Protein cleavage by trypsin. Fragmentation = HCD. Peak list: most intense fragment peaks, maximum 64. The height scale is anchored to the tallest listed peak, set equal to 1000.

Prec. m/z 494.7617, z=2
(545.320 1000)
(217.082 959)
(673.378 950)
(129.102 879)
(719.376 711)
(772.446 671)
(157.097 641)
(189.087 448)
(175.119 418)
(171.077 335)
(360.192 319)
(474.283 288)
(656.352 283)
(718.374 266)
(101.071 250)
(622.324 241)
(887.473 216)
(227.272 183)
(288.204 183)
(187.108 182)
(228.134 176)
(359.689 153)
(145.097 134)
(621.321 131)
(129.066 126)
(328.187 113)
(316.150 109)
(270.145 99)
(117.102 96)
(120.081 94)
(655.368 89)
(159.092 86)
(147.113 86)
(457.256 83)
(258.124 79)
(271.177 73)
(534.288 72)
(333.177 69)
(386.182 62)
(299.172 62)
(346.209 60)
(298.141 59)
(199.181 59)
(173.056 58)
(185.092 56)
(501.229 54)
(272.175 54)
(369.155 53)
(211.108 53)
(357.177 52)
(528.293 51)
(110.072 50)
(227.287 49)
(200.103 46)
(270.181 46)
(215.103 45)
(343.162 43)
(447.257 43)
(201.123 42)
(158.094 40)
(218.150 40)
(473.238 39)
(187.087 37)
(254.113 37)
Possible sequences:
* TDVQAWIR (confidence 0.90)
PTMs: none
Molecular formula: C44H69N13O13
Mass error: -5.0 ppm
Explained intensity: 55%
Bonds covered: 7 of 7
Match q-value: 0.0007
Neutral mass: 987.509 Da
Specificity: one end was not made by the enzyme
Residues the ladder does not order: none
Explained peaks: y1 (175.119); y2 (288.204); y3 (474.283); y4 (545.320); y5 (673.378); y6 (772.446); y7 (887.473); b2 (217.082); b3 (316.150); y1-17 (158.094); y2-17 (271.177); y3-17 (457.256); y4-17 (528.293); y5-17 (656.352); b3-18 (298.141); a2 (189.087); internal DV-28 (187.108); internal QA (200.103); internal DV (215.103); internal VQ (228.134); internal AW (258.124); internal VQA (299.172); internal DVQ (343.162); internal QAW (386.182); immonium Q (101.071); immonium W (159.092)